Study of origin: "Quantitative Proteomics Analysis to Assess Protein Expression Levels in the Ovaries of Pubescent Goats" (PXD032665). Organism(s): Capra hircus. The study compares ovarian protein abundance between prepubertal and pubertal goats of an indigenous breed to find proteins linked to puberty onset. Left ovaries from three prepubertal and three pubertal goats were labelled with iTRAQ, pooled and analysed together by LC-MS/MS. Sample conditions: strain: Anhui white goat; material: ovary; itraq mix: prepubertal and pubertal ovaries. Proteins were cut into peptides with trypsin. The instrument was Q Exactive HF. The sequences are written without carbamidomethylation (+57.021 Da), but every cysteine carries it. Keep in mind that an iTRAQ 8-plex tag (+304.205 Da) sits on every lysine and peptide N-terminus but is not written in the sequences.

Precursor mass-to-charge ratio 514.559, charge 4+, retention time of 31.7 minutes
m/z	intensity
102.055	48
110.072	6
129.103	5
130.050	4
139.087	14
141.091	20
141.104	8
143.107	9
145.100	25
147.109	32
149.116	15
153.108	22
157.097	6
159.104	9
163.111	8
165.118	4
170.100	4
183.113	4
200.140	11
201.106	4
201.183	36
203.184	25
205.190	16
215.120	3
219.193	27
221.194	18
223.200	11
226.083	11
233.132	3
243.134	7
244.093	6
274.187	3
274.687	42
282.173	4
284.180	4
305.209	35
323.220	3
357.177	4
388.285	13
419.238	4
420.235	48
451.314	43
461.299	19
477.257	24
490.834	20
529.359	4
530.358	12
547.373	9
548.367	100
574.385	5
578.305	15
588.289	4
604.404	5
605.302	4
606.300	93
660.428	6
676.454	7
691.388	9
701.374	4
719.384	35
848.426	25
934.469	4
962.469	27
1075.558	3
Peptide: N(+0.98)GELENIKPK
Probability correct: 0.99
Modifications: deamidation on N1
Chemical formula: C70[13C]21H155N22[15N]3O27
Monoisotopic mass: 2054.2140 Da
Explained intensity: 60%
Order not fixed by the main ion series: none
Assigned peaks:
102.055 imm(E)
226.083 EN-18 internal
243.134 EL internal
244.093 EN internal
274.687 y2(2+)
305.209 intact tag
357.177 LEN internal
420.235 b1
451.314 y1
477.257 b2
490.834 y3(2+)
530.358 y2-18
547.373 y4(2+)
548.367 y2
578.305 a3
588.289 b3-18
604.404 y5(2+)
606.300 b3
660.428 NIK internal
691.388 a4
701.374 b4-18
719.384 b4
848.426 b5
934.469 a6
962.469 b6
1075.558 b7